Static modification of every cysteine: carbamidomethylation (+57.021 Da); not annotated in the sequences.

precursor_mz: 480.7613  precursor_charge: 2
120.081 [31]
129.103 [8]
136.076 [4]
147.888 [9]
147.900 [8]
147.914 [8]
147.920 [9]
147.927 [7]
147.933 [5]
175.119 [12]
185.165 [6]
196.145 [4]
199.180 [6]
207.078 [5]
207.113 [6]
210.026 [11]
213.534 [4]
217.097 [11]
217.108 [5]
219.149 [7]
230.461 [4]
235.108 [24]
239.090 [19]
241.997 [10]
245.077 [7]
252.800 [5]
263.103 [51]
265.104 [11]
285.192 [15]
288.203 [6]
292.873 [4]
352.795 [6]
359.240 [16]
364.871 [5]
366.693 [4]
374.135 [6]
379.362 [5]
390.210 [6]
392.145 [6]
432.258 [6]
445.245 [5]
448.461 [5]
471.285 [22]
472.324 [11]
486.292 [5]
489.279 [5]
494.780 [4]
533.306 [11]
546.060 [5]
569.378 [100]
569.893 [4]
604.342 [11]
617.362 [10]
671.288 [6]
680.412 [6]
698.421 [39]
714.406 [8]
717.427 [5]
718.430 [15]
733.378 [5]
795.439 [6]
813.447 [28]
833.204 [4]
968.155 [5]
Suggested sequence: FDEPIAIR, secure, 99%
Modified residues: none
Mass error: +0.4 ppm
Bond coverage: 7 of 7
From protein: Pyridine nucleotide-disulphide oxidoreductase family protein (cbdbA143, A0A916KLI9)
Species: Dehalococcoides mccartyi
Order not fixed by the main ion series: none
Fragment annotation: 120.08 -> immonium F; 175.12 -> y1; 235.11 -> a2; 245.08 -> int. DE; 263.10 -> b2; 285.19 -> y5^2; 288.20 -> y2; 359.24 -> y3; 374.14 -> b3-18; 392.15 -> b3; 472.32 -> y4; 569.38 -> y5; 680.41 -> y6-18; 698.42 -> y6; 795.44 -> y7-18; 813.45 -> y7
Further peaks fit a co-eluting peptide: QLLATLSGR, 2+, precursor 479.79. Ions: 432.26 -> y4; 533.31 -> y5; 604.34 -> y6; 717.43 -> y7

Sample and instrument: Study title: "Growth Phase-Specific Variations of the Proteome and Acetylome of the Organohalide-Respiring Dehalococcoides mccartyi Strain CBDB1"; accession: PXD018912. Derived from Dehalococcoides mccartyi CBDB1. Experimental condition: strain: CBDB1; material: cells; medium: carbonate-buffered synthetic medium with acetate, hydrogen and 1,2,3-trichlorobenzene. Protein digestion was performed with trypsin.